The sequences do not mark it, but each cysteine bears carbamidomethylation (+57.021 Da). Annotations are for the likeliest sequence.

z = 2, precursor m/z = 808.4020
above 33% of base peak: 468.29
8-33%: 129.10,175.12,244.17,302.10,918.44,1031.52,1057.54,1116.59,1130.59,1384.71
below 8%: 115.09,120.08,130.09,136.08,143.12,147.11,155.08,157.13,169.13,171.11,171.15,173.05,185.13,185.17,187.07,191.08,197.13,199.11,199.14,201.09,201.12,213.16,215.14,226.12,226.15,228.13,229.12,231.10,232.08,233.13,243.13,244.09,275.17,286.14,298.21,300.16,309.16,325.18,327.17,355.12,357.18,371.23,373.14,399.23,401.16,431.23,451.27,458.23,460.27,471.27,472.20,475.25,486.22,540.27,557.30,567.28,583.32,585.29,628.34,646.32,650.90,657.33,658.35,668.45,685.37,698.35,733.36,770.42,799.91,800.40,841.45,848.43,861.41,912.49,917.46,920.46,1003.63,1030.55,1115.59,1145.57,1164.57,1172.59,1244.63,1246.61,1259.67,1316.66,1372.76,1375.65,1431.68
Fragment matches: 468.29 y4 | 918.44 y8 | 1031.52 y9 | 1130.59 y10 | 175.12 y1 | 302.10 internal DGE | 300.16 b3 | 861.41 y7 | 486.22 b5 | 373.14 internal ADGE | 585.29 b6 | 187.07 internal AD | 185.13 b2 | 286.14 internal GEV | 157.13 a2 | 1431.68 y13 | 1316.66 y12 | 451.27 y4-NH3 | 201.12 internal EV-CO | 583.32 y5 | 229.12 internal EV | 458.23 a5 | 213.16 internal VL | 357.18 b4 | 136.08 imm(Y) | 185.17 internal VL-CO | 197.13 internal PV | 244.09 internal ADG | 399.23 internal GEVL | 169.13 internal PV-CO | 143.12 internal LG-CO | 173.05 internal DG | 567.28 b6-H2O | 698.35 y6 | 171.11 internal LG | 557.30 a6
Sequence: IADGEVLGYDDPPVR - 0.99
PTMs: none | Chemical formula: C71H110N18O25 | Precursor mass error: +0.3 ppm | Backbone bonds with an ion: 11 of 14 | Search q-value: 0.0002 | Protein: biotin carboxylase (accC, A0ABY3YZE2) | Species: Streptomyces rimosus | Precursor neutral mass: 1614.789 Da

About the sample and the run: The origin of the sample is Streptomyces rimosus subsp. rimosus. The sample: material: cells. The sample was digested using trypsin. Measurements were performed with Q Exactive HF as the instrument. Note that fragments of known charge are reported as if singly charged.